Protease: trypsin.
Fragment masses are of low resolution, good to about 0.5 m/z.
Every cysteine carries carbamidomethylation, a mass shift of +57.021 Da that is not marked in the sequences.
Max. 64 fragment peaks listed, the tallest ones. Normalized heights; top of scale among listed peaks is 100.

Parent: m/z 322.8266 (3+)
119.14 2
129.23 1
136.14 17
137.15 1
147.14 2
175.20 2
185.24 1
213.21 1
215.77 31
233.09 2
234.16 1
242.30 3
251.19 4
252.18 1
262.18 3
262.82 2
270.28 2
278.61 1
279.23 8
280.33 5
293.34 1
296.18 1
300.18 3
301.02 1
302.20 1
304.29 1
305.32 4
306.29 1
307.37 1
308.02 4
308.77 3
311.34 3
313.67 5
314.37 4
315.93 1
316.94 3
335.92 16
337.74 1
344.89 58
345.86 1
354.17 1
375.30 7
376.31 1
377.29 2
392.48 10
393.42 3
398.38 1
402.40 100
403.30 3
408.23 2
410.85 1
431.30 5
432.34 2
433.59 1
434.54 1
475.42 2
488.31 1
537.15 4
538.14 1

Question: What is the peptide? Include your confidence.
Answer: YDEEVRR
Estimated confidence: 0.99
Alternative assignments: none

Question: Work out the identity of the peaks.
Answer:
- 136.14: imm. Y
- 215.77: y3^2
- 251.19: a2
- 279.23: b2
- 335.92: y5-18^2
- 344.89: y5^2
- 402.40: y6^2
- 537.15: b4
- 538.14: b4+i